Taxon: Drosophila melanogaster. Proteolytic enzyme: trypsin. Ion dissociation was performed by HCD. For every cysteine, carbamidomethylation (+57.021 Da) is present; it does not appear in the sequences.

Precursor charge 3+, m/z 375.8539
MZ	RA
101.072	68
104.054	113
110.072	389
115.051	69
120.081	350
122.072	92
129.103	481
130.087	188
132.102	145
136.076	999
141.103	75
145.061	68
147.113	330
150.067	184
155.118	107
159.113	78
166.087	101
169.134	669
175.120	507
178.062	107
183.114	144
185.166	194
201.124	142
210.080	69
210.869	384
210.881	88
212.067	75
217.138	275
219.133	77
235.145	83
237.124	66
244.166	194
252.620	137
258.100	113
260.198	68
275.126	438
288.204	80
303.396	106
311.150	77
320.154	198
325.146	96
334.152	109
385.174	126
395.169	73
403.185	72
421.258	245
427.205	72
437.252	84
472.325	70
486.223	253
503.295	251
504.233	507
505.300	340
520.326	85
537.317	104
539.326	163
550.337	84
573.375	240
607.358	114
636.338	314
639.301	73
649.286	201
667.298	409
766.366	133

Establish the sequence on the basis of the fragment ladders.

The 3+ precursor at m/z 375.8539 corresponds to a neutral mass of 1124.540 Da.

Stepping through the b ions from the N-terminus, beginning from a proton (1.007):
b2 275.126: +274.119 = tentatively H + H
b3 403.185: +128.059 = Q
b4 504.233: +101.048 = T
b5 667.298: +163.065 = Y
b6 766.366: +99.068 = V
From the last b ion up to MH+ less water: 341.17 = residues left unassigned

From these steps alone: <274.119>QTYV<341.17>.

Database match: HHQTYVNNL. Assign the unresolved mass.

274.119 Da is HH, whose residues add up to 274.118.
341.17 Da is NNL, whose residues add up to 341.170.
The whole peptide comes to 1124.536 Da, against 1124.540 measured.

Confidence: near certain
Annotated peaks: 101.072 -> imm. Q, 110.072 -> imm. H, 132.102 -> y1, 136.076 -> imm. Y, 252.620 -> b4++, 275.126 -> b2, 325.146 -> b5-H2O++, 334.152 -> b5++, 385.174 -> b3-H2O, 403.185 -> b3, 486.223 -> b4-H2O, 504.233 -> b4, 639.301 -> a5, 649.286 -> b5-H2O, 667.298 -> b5, 766.366 -> b6